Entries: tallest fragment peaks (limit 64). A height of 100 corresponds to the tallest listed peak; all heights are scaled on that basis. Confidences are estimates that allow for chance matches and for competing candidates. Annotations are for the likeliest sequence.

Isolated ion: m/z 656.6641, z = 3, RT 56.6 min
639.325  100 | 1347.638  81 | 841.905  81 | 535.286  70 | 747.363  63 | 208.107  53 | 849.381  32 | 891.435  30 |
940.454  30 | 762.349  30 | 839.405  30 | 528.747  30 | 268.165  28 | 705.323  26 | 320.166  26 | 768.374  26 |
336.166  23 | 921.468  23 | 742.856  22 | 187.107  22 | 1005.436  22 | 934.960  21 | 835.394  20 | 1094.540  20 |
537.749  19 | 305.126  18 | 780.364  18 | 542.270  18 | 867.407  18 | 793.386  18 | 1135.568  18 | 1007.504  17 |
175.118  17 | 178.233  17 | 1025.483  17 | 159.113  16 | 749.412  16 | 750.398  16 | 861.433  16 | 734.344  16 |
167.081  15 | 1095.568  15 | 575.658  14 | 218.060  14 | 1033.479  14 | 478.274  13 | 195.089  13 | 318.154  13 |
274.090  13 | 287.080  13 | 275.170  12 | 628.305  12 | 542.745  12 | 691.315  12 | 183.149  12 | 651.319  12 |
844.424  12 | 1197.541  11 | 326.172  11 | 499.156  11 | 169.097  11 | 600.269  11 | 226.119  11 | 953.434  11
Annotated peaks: {"y4": 478.274, "y7 +ASL": 749.412, "y9 +GD": 921.468, "y11 +DV": 1135.568, "y13 +PD": 1347.638, "y14(2+) +H": 742.856, "y15(2+) +T": 793.386, "y16(2+) +P": 841.905, "y17(2+) +V": 891.435, "y18(2+) +S": 934.960, "b2 +VS": 187.107, "y14-NH3(2+)": 734.344, "b2-H2O": 169.097, "b3-H2O": 268.165, "a2": 159.113, "int(PTH-H2O)": 318.154, "int(PTH)": 336.166}
Rank 1: VSVPTHPDDVGDASLTMVK (99%)
Modified residues: none; Intensity explained: 30%; Bond coverage: 10 of 18; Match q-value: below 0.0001; Precursor neutral mass: 1966.970 Da; Residues whose order the peaks leave open: P7-D8, D9-V10, G11-D12, A13-L15, T16-K19

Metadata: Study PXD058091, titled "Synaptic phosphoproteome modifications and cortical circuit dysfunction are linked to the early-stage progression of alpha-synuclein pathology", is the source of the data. The sample was prepared from Mus musculus. Experimental condition: strain: C57; material: sensorimotor cortex homogenate; treatment: alpha-synuclein preformed fibrils; time: 3 months post-injection; extract: phosphopeptide enrichment (PolyMAC). The digest was prepared with trypsin. Mass spectrometer Orbitrap Fusion Lumos, fragmentation HCD.